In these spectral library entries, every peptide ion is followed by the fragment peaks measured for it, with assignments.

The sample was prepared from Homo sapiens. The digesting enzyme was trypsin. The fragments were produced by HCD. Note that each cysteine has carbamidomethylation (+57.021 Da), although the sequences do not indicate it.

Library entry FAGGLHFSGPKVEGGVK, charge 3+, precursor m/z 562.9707
101.072	47	internal-AG-CO
102.056	59	Imm-E
103.055	34	?
110.072	294	Imm-H
115.087	32	?
116.071	39	?
120.081	999	Imm-F
127.087	37	internal-GP-CO
129.066	35	internal-AG
129.103	473	y(1)-H2O
130.087	113	y(1)-NH3
131.082	27	?
133.043	20	?
136.076	108	?
141.066	18	?
141.102	34	?
143.082	26	?
143.118	52	internal-GL-CO
147.113	148	y(1)
155.082	29	internal-GP
157.097	21	internal-GV
158.092	21	?
159.077	58	internal-EG-CO
169.097	24	?
171.077	23	?
171.113	17	internal-GL
173.129	102	?
175.119	139	?
183.113	26	?
183.150	22	?
185.165	58	?
186.087	21	internal-AGG
187.072	34	internal-EG
187.144	17	?
191.118	216	a(2)
195.075	20	?
197.129	20	?
200.140	18	?
201.124	46	?
213.087	42	?
215.139	22	?
219.113	68	b(2)
226.119	29	?
226.155	58	internal-PK
240.096	17	?
240.135	23	?
241.082	38	?
244.166	19	?
251.151	24	internal-LH
257.140	29	internal-HF-CO
271.175	18	?
274.188	36	?
285.134	44	internal-HF
301.187	33	?
307.143	36	?
312.155	62	?
337.198	56	?
340.150	21	?
360.225	65	y(4)
365.192	48	internal-GGLH
408.236	25	?
436.230	28	?
456.295	21	?
471.258	24	y(5)-H2O
484.268	29	?
489.268	50	y(5)
512.263	32	?
552.810	27	y(11)^2+
555.303	17	a(6)
583.299	25	b(6)
588.340	39	y(6)
591.352	22	?
598.330	28	?
599.303	27	?
603.800	19	?
612.333	17	y(12)-H2O^2+
621.335	79	y(12)^2+
636.348	18	?
655.349	19	?
656.314	26	?
678.360	18	?
681.844	45	?
683.426	57	?
693.369	42	?
709.352	18	?
714.406	21	?
721.342	20	?
734.900	48	y(15)^2+
735.399	55	y(15)^2+ M+1
739.356	63	?
741.436	17	?
770.416	51	y(16)^2+
806.417	22	?
818.428	17	?
822.411	19	?
870.506	34	y(9)
895.440	19	?
957.539	86	y(10)
959.509	24	?
1104.608	67	y(11)
Confidence: high, 99%

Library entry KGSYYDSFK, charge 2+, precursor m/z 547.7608
120.081	445	Imm-F
127.087	219	?
129.102	999	y(1)-H2O
130.086	318	y(1)-NH3
132.077	89	?
136.076	256	Imm-Y
141.102	48	?
147.113	541	y(1)
155.081	243	?
169.097	81	b(2)-NH3
175.119	89	?
186.124	73	b(2)
207.112	60	?
223.107	50	?
244.128	48	?
262.140	308	?
268.111	44	?
279.097	47	internal-YD
286.122	76	?
290.113	131	internal-GSY-H2O
294.181	161	y(2)
303.112	44	?
308.124	42	internal-GSY
366.129	55	internal-YDS
381.213	254	y(3)
393.180	43	?
401.148	250	?
442.159	43	internal-YYD
483.275	82	?
484.285	44	?
490.231	75	?
496.239	109	y(4)
504.211	50	?
529.244	86	?
599.281	46	b(5)
603.326	44	?
659.302	86	y(5)
660.345	101	?
714.307	84	b(6)
801.341	60	b(7)
820.377	70	?
822.367	64	y(6)
909.399	99	y(7)
948.415	87	b(8)
966.419	330	y(8)
Confidence: high, 99%